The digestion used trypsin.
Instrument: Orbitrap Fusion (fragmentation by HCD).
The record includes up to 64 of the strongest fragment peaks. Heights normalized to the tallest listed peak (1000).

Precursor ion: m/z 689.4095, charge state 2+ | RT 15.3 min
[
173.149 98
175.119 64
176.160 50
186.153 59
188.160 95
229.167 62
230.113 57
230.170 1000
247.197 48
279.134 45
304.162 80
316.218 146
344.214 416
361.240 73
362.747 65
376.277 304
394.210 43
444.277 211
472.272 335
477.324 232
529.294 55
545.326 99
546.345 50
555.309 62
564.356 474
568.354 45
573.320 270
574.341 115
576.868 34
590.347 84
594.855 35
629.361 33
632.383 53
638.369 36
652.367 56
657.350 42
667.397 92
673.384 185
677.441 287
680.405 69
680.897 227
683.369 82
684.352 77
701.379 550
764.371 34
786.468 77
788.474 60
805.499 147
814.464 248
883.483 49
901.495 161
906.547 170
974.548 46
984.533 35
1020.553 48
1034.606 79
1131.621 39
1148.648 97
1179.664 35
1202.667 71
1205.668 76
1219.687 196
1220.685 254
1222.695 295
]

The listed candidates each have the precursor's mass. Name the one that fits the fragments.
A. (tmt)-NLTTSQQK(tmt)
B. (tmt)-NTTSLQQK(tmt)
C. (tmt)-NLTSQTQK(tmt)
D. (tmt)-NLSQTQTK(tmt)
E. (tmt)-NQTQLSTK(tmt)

E
Ion matches (b and y): 4 for A, 4 for B, 3 for C, 5 for D and 13 for E.

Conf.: confident
Fragment ions: 230.113: int QT; 230.170: whole tag; 316.218: a1; 344.214: b1; 376.277: y1; 444.277: a2; 472.272: b2; 477.324: y2; 545.326: a3; 546.345: y3-18; 555.309: b3-18; 564.356: y3; 573.320: b3; 673.384: a4; 677.441: y4; 680.405: precursor-18(2+); 680.897: precursor-17(2+); 683.369: b4-18; 684.352: b4-17; 701.379: b4; 786.468: a5; 788.474: y5-17; 805.499: y5; 814.464: b5; 883.483: b6-18; 901.495: b6; 906.547: y6; 984.533: b7-18; 1034.606: y7